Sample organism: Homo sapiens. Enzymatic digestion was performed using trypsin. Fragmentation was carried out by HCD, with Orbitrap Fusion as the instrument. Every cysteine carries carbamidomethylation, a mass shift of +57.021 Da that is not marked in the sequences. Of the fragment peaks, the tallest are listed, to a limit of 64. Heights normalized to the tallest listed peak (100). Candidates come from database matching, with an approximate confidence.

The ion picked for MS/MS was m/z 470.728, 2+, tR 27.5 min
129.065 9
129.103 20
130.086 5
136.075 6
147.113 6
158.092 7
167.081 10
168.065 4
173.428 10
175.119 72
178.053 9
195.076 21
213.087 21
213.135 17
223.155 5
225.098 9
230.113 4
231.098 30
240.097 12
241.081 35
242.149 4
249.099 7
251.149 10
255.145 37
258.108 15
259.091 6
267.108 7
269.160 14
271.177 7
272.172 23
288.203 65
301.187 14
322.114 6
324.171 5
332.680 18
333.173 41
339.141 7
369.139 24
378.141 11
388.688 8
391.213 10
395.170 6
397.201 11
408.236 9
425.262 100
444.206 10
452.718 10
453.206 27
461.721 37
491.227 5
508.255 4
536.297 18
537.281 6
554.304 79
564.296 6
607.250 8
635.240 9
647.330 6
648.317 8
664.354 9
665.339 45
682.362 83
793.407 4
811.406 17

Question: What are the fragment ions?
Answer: y1-NH3 at 158.092; y1 at 175.119; internal-HL-CO at 223.155; internal-EQ-CO at 230.113; a2 at 231.098; internal-EQ-H2O at 240.097; b2-H2O at 241.081; internal-EH-H2O at 249.099; internal-HL at 251.149; internal-EQ at 258.108; b2 at 259.091; internal-EH at 267.108; y2-NH3 at 271.177; y2 at 288.203; y5-H2O 2+ at 332.680; y5-NH3 2+ at 333.173; b3-H2O at 369.139; internal-QEH at 395.170; y6-H2O 2+ at 397.201; y3-NH3 at 408.236; y3 at 425.262; precursor-H2O 2+ at 461.721; internal-QEHL at 508.255; y4-H2O at 536.297; y4-NH3 at 537.281; y4 at 554.304; b5-H2O at 635.240; y5-H2O at 664.354; y5-NH3 at 665.339; y5 at 682.362; y6 at 811.406

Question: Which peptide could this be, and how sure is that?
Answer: EEQEHLR - firm, 99%

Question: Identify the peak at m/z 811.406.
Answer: m/z 811.406 = y6; the last 6 residues (EQEHLR), charge 1+.

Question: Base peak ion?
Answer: m/z 425.262 is due to y3, that is, the last 3 residues (HLR), charge 1+.